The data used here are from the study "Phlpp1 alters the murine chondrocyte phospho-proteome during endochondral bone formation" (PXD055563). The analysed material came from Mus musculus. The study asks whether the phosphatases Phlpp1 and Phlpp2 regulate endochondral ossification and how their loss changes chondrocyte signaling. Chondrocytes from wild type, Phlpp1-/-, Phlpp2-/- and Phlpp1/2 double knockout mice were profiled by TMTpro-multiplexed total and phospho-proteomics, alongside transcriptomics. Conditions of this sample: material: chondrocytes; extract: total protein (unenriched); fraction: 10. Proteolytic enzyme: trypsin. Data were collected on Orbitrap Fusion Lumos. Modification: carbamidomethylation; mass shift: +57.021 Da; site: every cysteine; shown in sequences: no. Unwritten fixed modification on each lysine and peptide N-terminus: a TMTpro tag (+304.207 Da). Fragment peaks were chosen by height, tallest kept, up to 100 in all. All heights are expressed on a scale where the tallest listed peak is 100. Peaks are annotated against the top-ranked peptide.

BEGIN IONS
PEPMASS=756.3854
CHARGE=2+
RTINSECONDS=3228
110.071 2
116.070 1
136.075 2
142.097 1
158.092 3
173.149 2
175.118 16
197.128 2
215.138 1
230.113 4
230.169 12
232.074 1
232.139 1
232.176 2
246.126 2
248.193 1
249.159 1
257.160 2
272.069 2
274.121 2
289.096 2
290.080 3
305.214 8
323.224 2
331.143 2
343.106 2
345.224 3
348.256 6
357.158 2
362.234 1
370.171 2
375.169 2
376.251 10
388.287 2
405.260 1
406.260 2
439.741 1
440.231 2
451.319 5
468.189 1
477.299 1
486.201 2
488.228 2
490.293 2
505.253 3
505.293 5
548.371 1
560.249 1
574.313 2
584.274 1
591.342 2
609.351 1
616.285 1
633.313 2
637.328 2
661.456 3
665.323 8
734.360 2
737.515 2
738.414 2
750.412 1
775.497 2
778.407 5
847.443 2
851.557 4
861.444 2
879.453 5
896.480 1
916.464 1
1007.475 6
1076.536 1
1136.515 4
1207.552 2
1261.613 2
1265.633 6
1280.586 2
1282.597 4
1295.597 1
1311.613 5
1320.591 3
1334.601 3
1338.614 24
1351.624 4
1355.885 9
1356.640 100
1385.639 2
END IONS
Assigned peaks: 175.118 y1 | 345.224 y3 | 505.253 y4 | 633.313 y5 | 734.360 y6 | 847.443 y7 | 1007.475 y8 | 1136.515 y9 | 376.251 b1 | 505.293 b2 | 665.323 b3 | 778.407 b4 | 879.453 b5 | 158.092 y1-NH3 | 257.160 y2-NH3 | 488.228 y4-NH3 | 616.285 y5-NH3 | 560.249 y9-NH3 2+ | 861.444 b5-H2O | 348.256 a1 | 477.299 a2 | 637.328 a3 | 750.412 a4 | 331.143 CAV internal | 357.158 CLT-H2O internal | 375.169 CLT internal | 305.214 intact tag
Candidate: AECLTQCAVR
Match probability: 0.99
Also possible: n/a
Cleavages seen: 8 of 9; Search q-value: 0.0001; From protein: Prolyl 3-hydroxylase 3 (P3h3, Q8CG70); Location: 120-129; Measured neutral mass: 1510.756 Da